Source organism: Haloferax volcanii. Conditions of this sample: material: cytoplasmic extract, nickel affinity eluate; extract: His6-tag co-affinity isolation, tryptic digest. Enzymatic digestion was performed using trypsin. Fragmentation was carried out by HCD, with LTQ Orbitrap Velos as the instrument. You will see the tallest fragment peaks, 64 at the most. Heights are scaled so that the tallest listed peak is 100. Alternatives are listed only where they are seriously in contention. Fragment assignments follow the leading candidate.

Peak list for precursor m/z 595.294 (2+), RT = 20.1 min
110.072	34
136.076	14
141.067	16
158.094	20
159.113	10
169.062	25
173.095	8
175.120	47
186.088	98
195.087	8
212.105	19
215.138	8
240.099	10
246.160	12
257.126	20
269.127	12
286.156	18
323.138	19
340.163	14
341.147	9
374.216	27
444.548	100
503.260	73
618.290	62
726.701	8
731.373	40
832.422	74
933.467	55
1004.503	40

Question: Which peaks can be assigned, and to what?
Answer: 175.120 y1 +R, 374.216 y3 +AQ, 503.260 y4 +E, 618.290 y5 +D, 731.373 y6 +L, 832.422 y7 +T, 933.467 y8 +T, 1004.503 y9 +A, 186.088 b2 +AN, 257.126 b3 +A, 286.156 y2-NH3, 169.062 b2-NH3, 240.099 b3-NH3, 340.163 b4-H2O, 341.147 b4-NH3, 158.094 a2, 173.095 int(AT)

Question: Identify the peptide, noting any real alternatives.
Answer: ANATTLDEAQR, almost certain

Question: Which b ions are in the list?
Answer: b2 and b3.

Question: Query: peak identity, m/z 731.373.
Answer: That's y6 at m/z 731.373, in other words the last 6 residues (LDEAQR), charge 1+.

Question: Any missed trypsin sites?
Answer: There are none.